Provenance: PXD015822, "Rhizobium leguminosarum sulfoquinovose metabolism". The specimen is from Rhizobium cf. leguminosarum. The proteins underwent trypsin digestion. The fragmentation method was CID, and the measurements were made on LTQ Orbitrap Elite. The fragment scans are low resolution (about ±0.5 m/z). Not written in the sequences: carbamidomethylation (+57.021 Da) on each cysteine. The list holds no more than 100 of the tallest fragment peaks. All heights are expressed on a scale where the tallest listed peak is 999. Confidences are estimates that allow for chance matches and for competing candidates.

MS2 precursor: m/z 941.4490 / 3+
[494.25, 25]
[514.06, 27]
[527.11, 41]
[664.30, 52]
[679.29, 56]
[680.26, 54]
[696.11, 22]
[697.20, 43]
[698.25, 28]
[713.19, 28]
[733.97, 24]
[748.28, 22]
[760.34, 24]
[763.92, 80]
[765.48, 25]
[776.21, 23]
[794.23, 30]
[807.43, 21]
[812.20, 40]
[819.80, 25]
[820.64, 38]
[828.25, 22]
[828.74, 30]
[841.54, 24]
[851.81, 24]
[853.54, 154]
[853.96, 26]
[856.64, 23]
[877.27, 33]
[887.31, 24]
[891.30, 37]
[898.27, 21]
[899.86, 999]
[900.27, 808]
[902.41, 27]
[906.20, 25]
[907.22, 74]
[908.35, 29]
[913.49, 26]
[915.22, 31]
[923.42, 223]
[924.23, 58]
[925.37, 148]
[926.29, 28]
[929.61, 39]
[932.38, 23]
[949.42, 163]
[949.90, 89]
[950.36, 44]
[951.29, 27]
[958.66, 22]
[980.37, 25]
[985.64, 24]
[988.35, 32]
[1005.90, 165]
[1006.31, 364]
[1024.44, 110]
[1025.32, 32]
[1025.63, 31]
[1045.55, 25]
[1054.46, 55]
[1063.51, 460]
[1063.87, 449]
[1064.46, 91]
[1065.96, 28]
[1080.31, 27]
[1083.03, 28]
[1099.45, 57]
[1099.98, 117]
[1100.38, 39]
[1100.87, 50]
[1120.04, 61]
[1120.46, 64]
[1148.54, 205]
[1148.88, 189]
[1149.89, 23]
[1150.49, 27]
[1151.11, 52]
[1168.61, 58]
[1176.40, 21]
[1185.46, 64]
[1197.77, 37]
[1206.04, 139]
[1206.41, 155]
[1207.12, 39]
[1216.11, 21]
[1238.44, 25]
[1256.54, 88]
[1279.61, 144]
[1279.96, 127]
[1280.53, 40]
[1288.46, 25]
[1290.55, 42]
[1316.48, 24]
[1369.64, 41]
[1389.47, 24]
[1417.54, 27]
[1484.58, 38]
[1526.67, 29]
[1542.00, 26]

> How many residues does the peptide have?
Residue count: 24.

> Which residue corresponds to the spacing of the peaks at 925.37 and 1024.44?
The spacing of 99.07 matches valine (V), whose residue mass is 99.07.

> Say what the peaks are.
* 1288.46 = y(10)
* 1417.54 = y(11)
* 899.86 = y(15)²⁺
* 949.42 = y(16)²⁺
* 1006.31 = y(17)²⁺
* 1063.51 = y(18)²⁺
* 1148.54 = y(20)²⁺
* 1206.41 = y(21)²⁺
* 1279.61 = y(22)²⁺
* 853.54 = y(22)³⁺
* 527.11 = b(4)
* 697.20 = b(6)
* 925.37 = b(8)
* 1024.44 = b(9)
* 926.29 = b(8) 13C
* 1025.32 = b(9) 13C

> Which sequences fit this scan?
TYFDGLDLVPGNLELMEFEHETPR
Certainty: almost certain, 99%
Competing matches: n/a

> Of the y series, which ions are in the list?
y10, y11, y15, y16, y17, y18, y20, y21 and y22.

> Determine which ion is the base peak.
Ion y(15)²⁺ is the peak at m/z 899.86: the last 15 residues (PGNLELMEFEHETPR), charge 2+.

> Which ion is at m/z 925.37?
m/z 925.37 is identified as b(8), representing the first 8 residues (TYFDGLDL), charge 1+.

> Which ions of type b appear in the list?
b4, b6, b8 and b9.